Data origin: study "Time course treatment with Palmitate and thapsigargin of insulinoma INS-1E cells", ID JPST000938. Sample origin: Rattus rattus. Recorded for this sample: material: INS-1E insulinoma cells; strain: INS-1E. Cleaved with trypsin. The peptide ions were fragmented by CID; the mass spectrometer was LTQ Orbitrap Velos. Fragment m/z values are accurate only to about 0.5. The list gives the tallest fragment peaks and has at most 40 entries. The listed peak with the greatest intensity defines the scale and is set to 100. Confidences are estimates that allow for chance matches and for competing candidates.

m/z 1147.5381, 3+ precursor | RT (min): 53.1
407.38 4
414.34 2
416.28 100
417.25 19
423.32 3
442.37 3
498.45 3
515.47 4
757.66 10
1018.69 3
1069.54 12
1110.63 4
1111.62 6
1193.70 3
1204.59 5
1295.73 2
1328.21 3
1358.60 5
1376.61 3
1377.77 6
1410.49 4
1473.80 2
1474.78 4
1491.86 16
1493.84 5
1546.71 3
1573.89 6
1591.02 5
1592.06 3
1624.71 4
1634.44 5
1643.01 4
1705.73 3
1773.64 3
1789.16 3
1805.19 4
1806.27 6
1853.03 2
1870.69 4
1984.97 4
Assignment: [+304.2054]-HRFSYDTFVDYDVDEDDM[+15.9949]INQVLQR
Conf.: 0.90
Next best: nothing close
Elemental formula: C143[13C]7H222N39[15N]O51S
Mass error: -0.3 ppm
Share of listed intensity explained: 65%
Backbone bonds with an ion: 9 of 24
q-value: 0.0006
Stretches of unproven order: R2-D6, T7-Y11, E15-I19, N20-Q21, L23-R25
Assigned peaks:
416.28 → y3
515.47 → y4
757.66 → y6
1376.61 → y11
1491.86 → y12
1591.02 → y13
1705.73 → y14
442.37 → b1
1110.63 → b6
1473.80 → y12-H2O
1474.78 → y12-NH3
1573.89 → y13-NH3
1193.70 → b7-H2O
414.34 → a1
417.25 → y3 iso1
1592.06 → y13 iso1